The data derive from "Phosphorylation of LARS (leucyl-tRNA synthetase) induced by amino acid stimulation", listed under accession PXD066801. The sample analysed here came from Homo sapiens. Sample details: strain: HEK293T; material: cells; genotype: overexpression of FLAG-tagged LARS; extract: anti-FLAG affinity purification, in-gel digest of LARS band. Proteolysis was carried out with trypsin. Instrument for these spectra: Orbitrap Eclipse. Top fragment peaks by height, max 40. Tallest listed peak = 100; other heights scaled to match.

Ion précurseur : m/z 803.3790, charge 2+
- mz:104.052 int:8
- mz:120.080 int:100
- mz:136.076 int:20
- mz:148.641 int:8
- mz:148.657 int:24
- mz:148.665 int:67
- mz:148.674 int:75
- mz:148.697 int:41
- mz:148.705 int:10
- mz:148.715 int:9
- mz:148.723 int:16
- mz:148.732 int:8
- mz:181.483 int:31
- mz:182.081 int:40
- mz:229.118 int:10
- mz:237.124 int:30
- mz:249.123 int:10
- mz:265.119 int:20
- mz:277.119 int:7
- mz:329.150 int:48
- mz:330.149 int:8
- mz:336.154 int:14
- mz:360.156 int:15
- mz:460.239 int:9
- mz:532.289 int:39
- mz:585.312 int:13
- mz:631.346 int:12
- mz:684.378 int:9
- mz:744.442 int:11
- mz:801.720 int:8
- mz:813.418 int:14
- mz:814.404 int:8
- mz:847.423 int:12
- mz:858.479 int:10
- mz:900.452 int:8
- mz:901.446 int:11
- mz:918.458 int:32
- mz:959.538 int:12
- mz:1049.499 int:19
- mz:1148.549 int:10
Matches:
* TYAEPLTAAMVEFY | 0.99
Modified residues: none; Molecular formula: C75H108N14O23S; Monoisotopic mass: 1604.7432 Da; Explained intensity: 46%; Cleavages seen: 7 of 13; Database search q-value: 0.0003; Organism: Homo sapiens; Termini: one end was not made by the enzyme
What each peak is:
120.080  imm F
329.150  y2
182.081  y1
918.458  b9
237.124  a2
136.076  imm Y
265.119  b2
1049.499  b10
360.156  internal MVE
336.154  b3
847.423  b8
249.123  internal EF-CO
229.118  internal VE
104.052  imm M
900.452  b9-H2O
277.119  internal EF